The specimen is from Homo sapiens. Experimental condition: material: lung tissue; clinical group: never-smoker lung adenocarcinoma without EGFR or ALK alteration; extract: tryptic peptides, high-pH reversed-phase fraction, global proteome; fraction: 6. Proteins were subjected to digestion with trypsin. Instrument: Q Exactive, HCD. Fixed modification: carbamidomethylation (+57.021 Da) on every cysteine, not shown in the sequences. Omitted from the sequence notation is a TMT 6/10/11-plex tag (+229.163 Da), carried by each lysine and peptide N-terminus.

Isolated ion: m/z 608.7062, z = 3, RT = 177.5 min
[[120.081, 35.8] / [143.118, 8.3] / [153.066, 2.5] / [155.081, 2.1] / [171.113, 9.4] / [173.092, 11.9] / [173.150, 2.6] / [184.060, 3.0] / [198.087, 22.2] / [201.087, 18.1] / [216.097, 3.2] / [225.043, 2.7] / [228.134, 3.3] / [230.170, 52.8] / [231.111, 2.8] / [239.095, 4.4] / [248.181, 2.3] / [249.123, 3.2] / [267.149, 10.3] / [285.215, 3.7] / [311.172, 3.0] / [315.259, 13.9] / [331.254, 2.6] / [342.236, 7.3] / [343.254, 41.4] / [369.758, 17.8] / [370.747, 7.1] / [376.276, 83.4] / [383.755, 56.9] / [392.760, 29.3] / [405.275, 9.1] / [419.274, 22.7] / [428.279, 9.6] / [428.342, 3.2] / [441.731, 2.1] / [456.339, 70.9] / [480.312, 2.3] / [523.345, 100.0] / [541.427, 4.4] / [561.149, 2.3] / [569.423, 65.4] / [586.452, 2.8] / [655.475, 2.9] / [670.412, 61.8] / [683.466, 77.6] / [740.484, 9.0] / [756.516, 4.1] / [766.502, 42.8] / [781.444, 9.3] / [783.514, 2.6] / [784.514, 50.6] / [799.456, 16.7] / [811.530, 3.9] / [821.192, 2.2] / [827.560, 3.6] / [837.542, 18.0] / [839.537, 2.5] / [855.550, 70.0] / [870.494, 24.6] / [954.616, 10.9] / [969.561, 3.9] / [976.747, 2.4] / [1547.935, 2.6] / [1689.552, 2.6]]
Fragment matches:
376.276  y1+
523.345  y2+
670.412  y3+
799.456  y4+
870.494  y5+
969.561  y6+
343.254  b1+
456.339  b2+
569.423  b3+
683.466  b4+
784.514  b5+
855.550  b6+
954.616  b7+
781.444  y4-H2O+
766.502  b5-H2O+
837.542  b6-H2O+
315.259  a1+
428.342  a2+
541.427  a3+
655.475  a4+
756.516  a5+
827.560  a6+
143.118  int. AV-CO
155.081  int. TA-H2O
171.113  int. AV
173.092  int. TA
198.087  int. NT-H2O
201.087  int. AE
216.097  int. NT
228.134  int. LN
120.081  F immonium
230.170  tag ion
Likeliest peptide: IILNTAVAEFFK (confidence 99%)
Monoisotopic mass: 1823.0963 Da | Explained intensity: 80% | Bond coverage: 11 of 11 | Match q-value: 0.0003 | Taxon: Homo sapiens | Order taken from the database: none